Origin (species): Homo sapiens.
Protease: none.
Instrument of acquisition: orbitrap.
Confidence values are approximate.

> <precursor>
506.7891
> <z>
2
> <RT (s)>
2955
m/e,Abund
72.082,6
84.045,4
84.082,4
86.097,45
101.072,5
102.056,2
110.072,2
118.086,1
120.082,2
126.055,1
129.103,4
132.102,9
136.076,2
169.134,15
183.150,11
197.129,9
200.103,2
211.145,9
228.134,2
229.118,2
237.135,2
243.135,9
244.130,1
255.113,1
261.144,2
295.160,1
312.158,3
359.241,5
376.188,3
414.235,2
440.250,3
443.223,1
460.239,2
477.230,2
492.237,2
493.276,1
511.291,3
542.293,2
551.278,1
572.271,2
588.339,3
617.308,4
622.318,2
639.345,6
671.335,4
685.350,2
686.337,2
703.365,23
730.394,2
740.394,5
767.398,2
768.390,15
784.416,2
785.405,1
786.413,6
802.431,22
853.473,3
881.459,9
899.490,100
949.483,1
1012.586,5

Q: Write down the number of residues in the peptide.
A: It contains 9 residues.

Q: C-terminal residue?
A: That is leucine or isoleucine (L/I).

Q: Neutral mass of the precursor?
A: Neutral mass = 2 × (m/z − 1.00728) = 1011.564 Da.

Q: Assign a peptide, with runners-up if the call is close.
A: LPVDKAQEL - near certain

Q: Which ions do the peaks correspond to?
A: 72.082 imm. V; 84.045 imm. E-18; 84.082 imm. K-17; 86.097 imm. L/I; 101.072 imm. Q; 102.056 imm. E; 132.102 y1; 169.134 internal PV-28; 183.150 a2; 197.129 internal PV; 200.103 internal AQ; 211.145 b2; 243.135 y2-18; 244.130 internal DK; 261.144 y2; 312.158 internal PVD; 414.235 internal VDKA; 440.250 internal PVDK; 443.223 internal DKAQ; 460.239 y4; 511.291 internal PVDKA; 588.339 y5; 639.345 internal PVDKAQ; 685.350 y6-18; 686.337 y6-17; 703.365 y6; 784.416 y7-18; 785.405 y7-17; 802.431 y7; 899.490 y8

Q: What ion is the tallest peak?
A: The peak at m/z 899.490 comes from y8, that is, the last 8 residues (PVDKAQEL), charge 1+.

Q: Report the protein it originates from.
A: Importin-4 (IPO4, Q8TEX9), residues 1066 to 1074.

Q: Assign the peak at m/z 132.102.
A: The ion observed at m/z 132.102 is y1. It represents the last residue (L), charge 1+.